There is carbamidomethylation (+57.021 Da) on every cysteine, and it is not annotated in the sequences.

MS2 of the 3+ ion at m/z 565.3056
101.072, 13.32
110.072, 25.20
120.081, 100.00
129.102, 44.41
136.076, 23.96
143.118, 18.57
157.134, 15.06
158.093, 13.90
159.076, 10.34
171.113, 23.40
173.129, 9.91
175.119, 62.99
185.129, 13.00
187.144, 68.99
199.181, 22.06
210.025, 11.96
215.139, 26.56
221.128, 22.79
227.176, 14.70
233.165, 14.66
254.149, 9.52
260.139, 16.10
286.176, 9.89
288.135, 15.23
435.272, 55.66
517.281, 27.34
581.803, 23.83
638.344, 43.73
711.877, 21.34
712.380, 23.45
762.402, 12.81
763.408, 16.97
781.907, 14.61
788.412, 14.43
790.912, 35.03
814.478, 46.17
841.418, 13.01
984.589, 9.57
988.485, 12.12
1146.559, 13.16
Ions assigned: y1 +R 175.119, y3 +FL 435.272, y6 +VND 763.408, y8²⁺ +NR 517.281, y9²⁺ +E 581.803, y10²⁺ +L 638.344, y11²⁺ +F 711.877, y12²⁺ +T 762.402, y13²⁺ +G 790.912, b2 +LG 171.113, y1-NH3 158.093, y13-H2O²⁺ 781.907, b3-H2O 254.149, a2 143.118, internal-GT 159.076, Imm-F 120.081, y11²⁺+i 712.380
Likeliest peptide: LGTFLENRVNDFLR
Match probability: 0.99
PTMs: none; Chemical formula: C76H120N22O22; Monoisotopic mass: 1692.8948 Da; Error: +0.1 ppm; Matched intensity: 52%; Protein: Histone acetyltransferase p300 (EP300, Q09472); Residues: 1298-1311; Species: Homo sapiens; Measured neutral mass: 1692.895 Da; Order not fixed by the main ion series: N7-R8, V9-D11, F12-L13

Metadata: The sample is from Homo sapiens. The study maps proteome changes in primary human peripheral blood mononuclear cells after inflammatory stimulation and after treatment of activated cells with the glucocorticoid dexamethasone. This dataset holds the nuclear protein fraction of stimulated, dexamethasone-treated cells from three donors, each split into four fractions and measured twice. Recorded for this sample: material: peripheral blood mononuclear cells; treatment: inflammatory stimulation plus dexamethasone; extract: nuclear proteins; method: Q Exactive LC-MS/MS. Protease for the digest: trypsin. MS2 fragmentation method: HCD.